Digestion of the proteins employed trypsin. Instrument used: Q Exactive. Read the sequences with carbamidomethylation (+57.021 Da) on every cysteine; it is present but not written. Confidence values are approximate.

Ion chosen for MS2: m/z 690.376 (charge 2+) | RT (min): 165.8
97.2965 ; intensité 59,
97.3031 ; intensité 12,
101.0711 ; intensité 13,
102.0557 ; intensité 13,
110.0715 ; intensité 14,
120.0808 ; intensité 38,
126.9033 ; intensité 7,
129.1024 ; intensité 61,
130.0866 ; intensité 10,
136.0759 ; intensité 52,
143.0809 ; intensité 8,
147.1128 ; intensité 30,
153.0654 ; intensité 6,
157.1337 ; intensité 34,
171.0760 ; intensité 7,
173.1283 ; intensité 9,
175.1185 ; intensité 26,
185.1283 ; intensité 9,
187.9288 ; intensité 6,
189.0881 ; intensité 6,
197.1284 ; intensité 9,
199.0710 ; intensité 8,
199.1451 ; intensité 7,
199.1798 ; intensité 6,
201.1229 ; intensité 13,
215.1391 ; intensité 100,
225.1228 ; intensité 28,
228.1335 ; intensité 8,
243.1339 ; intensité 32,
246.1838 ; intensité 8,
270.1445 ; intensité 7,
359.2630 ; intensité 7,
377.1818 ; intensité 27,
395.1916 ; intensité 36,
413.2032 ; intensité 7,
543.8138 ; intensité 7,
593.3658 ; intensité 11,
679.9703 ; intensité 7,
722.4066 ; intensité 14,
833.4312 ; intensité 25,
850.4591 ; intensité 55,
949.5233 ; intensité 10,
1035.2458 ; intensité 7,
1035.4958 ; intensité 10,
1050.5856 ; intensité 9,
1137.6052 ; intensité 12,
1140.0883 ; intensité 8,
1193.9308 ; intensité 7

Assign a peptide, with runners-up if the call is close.
ELSTVQESFLVK, probability 99%

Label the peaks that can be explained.
147.1128 y1 | 246.1838 y2 | 359.2630 y3 | 593.3658 y5 | 722.4066 y6 | 850.4591 y7 | 949.5233 y8 | 1050.5856 y9 | 1137.6052 y10 | 243.1339 b2 | 129.1024 y1-H2O | 130.0866 y1-NH3 | 833.4312 y7-NH3 | 225.1228 b2-H2O | 413.2032 b4-H2O | 102.0557 a1 | 215.1391 a2 | 171.0760 int. ST-H2O | 173.1283 int. LS-CO | 189.0881 int. ST | 201.1229 int. LS | 228.1335 int. VQ | 101.0711 imm(Q) | 120.0808 imm(F)

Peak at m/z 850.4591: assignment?
m/z 850.4591 is due to y7, that is, the last 7 residues (QESFLVK), charge 1+.

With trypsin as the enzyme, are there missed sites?
None were missed.

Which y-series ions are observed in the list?
y1, y2, y3, y5, y6, y7, y8, y9 and y10.